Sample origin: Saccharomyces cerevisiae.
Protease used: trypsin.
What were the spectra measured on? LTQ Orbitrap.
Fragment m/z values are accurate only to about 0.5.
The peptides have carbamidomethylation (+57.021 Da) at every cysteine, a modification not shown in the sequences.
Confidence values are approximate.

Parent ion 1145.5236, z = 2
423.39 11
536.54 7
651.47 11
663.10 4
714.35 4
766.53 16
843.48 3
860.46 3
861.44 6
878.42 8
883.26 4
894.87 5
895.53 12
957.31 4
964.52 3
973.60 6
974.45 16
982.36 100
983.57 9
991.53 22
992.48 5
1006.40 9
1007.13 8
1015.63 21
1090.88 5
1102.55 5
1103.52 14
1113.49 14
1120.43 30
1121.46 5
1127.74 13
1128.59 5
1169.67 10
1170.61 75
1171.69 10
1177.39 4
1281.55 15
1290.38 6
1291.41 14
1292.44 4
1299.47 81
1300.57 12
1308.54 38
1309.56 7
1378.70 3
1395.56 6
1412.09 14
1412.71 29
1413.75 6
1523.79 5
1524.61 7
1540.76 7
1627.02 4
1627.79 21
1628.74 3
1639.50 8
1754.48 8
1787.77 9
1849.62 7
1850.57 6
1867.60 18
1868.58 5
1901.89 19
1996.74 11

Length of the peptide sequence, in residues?
Length: 19 residues.

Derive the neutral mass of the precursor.
2289.033 Da, the result of (m/z minus 1.00728) times 2.

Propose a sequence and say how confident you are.
  FIQNCSQIEGMSEDDIELR(+6) [99%]

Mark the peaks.
ion	m/z
y3+	423.39
y4+	536.54
y5+	651.47
y6+	766.53
y7+	895.53
y8+	982.36
y9+	1113.49
y10+	1170.61
y11+	1299.47
y12+	1412.71
y13+	1540.76
y14+	1627.79
y15+	1787.77
y16+	1901.89
y17++	1015.63
b5+	663.10
b7+	878.42
b8+	991.53
b9+	1120.43
b10+	1177.39
b11+	1308.54
b12+	1395.56
b13+	1524.61
b14+	1639.50
b16+	1867.60
b17+	1996.74
y8-H2O+	964.52
y11-H2O+	1281.55
y13-NH3+	1523.79
b7-H2O+	860.46
b7-NH3+	861.44
b8-H2O+	973.60
b8-NH3+	974.45
b9-H2O+	1102.55
b9-NH3+	1103.52
b11-NH3+	1291.41
b12-NH3+	1378.70
b16-H2O+	1849.62
b8+ iso1	992.48
b9+ iso1	1121.46
y10+ iso1	1171.69
b11-NH3+ iso1	1292.44
y11+ iso1	1300.57
b11+ iso1	1309.56
y12+ iso1	1413.75
y14+ iso1	1628.74
b16-H2O+ iso1	1850.57
b16+ iso1	1868.58

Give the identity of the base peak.
The signal at m/z 982.36 is annotated y8+: the last 8 residues (SEDDIELR), charge 1+.

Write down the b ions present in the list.
b5, b7, b8, b9, b10, b11, b12, b13, b14, b16 and b17.